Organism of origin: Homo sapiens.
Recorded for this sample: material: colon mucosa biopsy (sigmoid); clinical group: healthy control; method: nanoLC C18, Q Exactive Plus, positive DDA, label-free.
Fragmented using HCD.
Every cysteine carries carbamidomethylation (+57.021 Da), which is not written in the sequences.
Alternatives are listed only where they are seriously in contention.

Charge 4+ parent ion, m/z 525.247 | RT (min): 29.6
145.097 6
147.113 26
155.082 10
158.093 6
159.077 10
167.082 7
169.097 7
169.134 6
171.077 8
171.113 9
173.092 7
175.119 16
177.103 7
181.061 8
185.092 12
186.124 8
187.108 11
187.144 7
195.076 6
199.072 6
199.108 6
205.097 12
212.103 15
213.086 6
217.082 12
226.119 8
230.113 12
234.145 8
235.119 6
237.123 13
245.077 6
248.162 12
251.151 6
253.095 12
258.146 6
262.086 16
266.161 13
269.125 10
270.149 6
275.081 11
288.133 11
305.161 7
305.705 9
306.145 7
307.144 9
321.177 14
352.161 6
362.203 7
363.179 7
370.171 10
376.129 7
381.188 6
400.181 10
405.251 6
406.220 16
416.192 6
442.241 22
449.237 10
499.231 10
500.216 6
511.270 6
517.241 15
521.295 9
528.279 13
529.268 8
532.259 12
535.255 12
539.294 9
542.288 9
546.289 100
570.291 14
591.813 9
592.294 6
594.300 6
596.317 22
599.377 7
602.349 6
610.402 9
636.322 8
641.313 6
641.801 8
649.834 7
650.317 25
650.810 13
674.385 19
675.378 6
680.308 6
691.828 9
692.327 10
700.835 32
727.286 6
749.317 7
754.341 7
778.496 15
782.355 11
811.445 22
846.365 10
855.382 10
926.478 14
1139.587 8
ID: FGTQTYTCNVDHKPSNTK [confident, 99%]
From protein: Immunoglobulin heavy constant gamma 2 (IGHG2, P01859)
Position in protein: 76-93
Neutral mass: 2096.959 Da
Residues whose order the peaks leave open: F1-G2, Q4-T5, N9-V10
Fragment matches: 546.289: y5, 700.835: y12^2+, 147.113: y1, 650.317: y11^2+, 811.445: y7, 674.385: y6, 262.086: int. TC, 406.220: y7^2+, 517.241: b5-18, 212.103: int. TQ-18, 926.478: y8, 570.291: y10^2+, 266.161: int. HK, 528.279: y5-18, 230.113: int. TQ, 253.095: int. DH, 185.092: int. PS, 535.255: b5, 205.097: b2, 248.162: y2, 288.133: b3-18, 782.355: y13^2+, 275.081: int. CN, 449.237: y4, 400.181: int. PSNT, 692.327: y12-17^2+, 159.077: int. GT, 691.828: y12-18^2+, 529.268: y5-17, 1139.587: y10, 641.801: y11-17^2+, 173.092: y3-17^2+, 362.203: y3, 177.103: a2, 306.145: b3, 376.129: int. TCN, 167.082: int. PS-18, 352.161: int. VDH, 381.188: int. DHK, 416.192: b4-18, 641.313: y11-18^2+, 680.308: b6-18